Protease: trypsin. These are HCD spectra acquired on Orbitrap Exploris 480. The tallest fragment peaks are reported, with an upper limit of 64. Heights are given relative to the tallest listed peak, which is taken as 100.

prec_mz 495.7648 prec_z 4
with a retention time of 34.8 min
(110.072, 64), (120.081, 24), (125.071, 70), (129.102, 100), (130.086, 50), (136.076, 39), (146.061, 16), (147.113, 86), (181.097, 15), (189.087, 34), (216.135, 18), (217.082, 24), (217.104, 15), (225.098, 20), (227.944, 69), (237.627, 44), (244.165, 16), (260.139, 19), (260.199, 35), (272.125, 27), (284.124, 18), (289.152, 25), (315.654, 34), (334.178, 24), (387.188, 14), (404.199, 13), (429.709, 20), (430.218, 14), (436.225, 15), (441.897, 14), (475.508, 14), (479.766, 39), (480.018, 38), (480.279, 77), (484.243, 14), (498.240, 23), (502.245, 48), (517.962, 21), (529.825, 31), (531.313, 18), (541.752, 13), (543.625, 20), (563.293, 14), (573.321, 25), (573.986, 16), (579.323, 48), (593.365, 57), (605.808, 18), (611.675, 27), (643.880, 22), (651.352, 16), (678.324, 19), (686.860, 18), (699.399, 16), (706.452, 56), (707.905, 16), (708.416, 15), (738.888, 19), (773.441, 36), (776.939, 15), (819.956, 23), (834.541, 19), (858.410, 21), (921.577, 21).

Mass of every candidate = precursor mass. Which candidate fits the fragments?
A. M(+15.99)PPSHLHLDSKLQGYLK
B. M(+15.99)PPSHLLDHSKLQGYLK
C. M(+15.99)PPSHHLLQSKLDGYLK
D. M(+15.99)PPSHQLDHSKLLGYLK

Candidate D: M(+15.99)PPSHQLDHSKLLGYLK. Number of matched b and y ions: 10 for A, 10 for B, 8 for C and 15 for D.

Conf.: confident
What each peak is:
  110.072 imm. H
  129.102 y1-18
  130.086 y1-17
  136.076 imm. Y
  147.113 y1
  181.097 b2-64
  217.104 a2
  260.199 y2
  334.178 int(LGY)
  404.199 b7^2
  479.766 precursor-64^4
  480.018 precursor-64^4 isotope
  480.279 y4
  502.245 b5-64
  517.962 y13^3
  529.825 y9^2
  563.293 int(PSHQL)
  579.323 y15^3
  593.365 y5
  611.675 y16^3
  643.880 y11^2
  678.324 int(PSHQLD)
  699.399 y12-17^2
  706.452 y6
  707.905 y12^2
  819.956 y14^2
  834.541 y7
  858.410 b8-64
  921.577 y8